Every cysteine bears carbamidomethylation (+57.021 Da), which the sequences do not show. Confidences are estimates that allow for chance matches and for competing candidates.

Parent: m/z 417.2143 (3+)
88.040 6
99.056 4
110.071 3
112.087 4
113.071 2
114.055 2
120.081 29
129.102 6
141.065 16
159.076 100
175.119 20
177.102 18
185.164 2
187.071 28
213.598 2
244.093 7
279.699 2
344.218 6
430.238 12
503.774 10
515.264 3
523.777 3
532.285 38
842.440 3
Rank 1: DAGFGDEVKRR, 99%
Elemental formula: C52H84N18O18; Precursor mass error: -0.0 ppm; Share of listed intensity explained: 82%; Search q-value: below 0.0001; Protein match: Glutamyl-tRNA(Gln) amidotransferase subunit A (gatA, A0AAD3X4W2); Position in protein: 355-365
Fragment ions: 88.040 [a1], 112.087 [immonium R-NH3], 120.081 [immonium F], 159.076 [a2], 175.119 [y1], 187.071 [b2], 244.093 [b3], 279.699 [y4^2+], 344.218 [y5^2+], 430.238 [y7^2+], 503.774 [y8^2+], 523.777 [y9-NH3^2+], 532.285 [y9^2+], 842.440 [y7-NH3]

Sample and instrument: Sample: Microbacterium sp. Proteins separated briefly by SDS-PAGE, excised as polyacrylamide bands, trypsin-digested; peptides analysed by nanoLC-MS/MS on a Q Exactive HF with a 180-min gradient. Sample conditions: strain: Viu2A. Protease for the digest: trypsin. The data come from Q Exactive HF.